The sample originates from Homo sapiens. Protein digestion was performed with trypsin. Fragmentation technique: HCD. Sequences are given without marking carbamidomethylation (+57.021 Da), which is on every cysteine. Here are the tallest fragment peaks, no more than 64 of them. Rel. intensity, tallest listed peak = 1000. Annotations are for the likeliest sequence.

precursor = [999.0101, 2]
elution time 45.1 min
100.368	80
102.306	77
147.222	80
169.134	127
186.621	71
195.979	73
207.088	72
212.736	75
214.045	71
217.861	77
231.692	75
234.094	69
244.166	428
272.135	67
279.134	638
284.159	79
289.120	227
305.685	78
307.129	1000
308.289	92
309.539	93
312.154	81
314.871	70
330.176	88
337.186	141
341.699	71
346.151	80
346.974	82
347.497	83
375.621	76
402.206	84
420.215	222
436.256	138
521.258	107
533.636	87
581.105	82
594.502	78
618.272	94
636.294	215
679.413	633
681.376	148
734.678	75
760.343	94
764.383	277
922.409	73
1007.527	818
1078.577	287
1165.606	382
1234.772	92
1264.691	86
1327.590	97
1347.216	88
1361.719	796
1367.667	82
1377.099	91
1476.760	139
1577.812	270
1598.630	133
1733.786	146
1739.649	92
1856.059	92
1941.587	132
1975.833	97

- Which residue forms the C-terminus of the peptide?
  K = lysine.

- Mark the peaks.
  {"244.166": "y2", "279.134": "a2", "284.159": "int PVS", "289.120": "b2-H2O", "307.129": "b2", "312.154": "int DPV", "402.206": "b3-H2O", "420.215": "b3", "436.256": "int PPLQ", "521.258": "b4", "618.272": "b5-H2O", "636.294": "b5", "679.413": "y6", "681.376": "y13 2+", "1007.527": "y9", "1078.577": "y10", "1165.606": "y11", "1264.691": "y12", "1361.719": "y13", "1476.760": "y14", "1577.812": "y15"}

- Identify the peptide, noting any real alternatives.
  (ac)-TYITDPVSAPCAPPLQPK [high, 99%]

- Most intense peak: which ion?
  You are looking at b2 at m/z 307.129, which corresponds to the first 2 residues (TY), charge 1+.